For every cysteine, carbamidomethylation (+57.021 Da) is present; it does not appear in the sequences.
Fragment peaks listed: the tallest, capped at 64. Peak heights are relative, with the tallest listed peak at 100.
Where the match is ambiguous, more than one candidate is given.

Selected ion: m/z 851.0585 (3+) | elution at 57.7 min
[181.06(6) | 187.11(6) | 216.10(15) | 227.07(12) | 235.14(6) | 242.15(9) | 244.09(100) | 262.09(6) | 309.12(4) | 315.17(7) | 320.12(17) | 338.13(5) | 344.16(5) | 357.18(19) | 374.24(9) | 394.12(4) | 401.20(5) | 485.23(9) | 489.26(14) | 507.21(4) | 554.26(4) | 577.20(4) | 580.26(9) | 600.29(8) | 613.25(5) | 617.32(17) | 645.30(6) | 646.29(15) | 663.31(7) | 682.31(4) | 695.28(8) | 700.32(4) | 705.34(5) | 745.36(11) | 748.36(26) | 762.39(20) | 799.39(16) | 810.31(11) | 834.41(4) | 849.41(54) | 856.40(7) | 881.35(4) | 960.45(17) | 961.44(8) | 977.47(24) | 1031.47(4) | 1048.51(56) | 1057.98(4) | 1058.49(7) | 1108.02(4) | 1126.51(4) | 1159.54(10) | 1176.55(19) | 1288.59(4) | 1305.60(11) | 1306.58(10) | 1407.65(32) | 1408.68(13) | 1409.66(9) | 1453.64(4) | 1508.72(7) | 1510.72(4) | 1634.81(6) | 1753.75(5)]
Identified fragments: a2 at 216.10 | b2-NH3 at 227.07 | internal QI at 242.15 | b2 at 244.09 | internal NM(ox) at 262.09 | internal SQV at 315.17 | internal QSQ at 344.16 | b3 at 357.18 | y3 at 374.24 | b4 at 485.23 | y4 at 489.26 | b5-H2O at 554.26 | internal WNM(ox)E at 577.20 | y5-NH3 at 600.29 | y5 at 617.32 | b6-H2O at 682.31 | b6 at 700.32 | y6 at 748.36 | b7 at 799.39 | y7 at 849.41 | y8-NH3 at 960.45 | y8 at 977.47 | y9-NH3 at 1031.47 | y9 at 1048.51 | y10-NH3 at 1159.54 | y10 at 1176.55 | y11-NH3 at 1288.59 | y11 at 1305.60
Proposed sequence: DQIQSQVWNM(ox)EQAQTMQDNLK
Probability correct: 99%
PTMs: oxidation on M10 | Formula: C105H167N31O39S2 | Calculated mass: 2550.1479 Da | Precursor error: +2.3 ppm | Share of listed intensity explained: 63% | Bond coverage: 14 of 20 | Taxon: Sordaria macrospora | Precursor neutral mass: 2550.154 Da | Residues whose order the peaks leave open: D1-Q2, S5-Q6, W8-M10, N19-K21

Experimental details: The sample was sourced from Sordaria macrospora. The sample: strain: R19027 (wild type); genotype: wild type; genome: PRJNA391581; material: mycelium; time: 7 days; medium: BMM liquid medium; method: trypsin digestion, pH 8. The digesting enzyme was trypsin.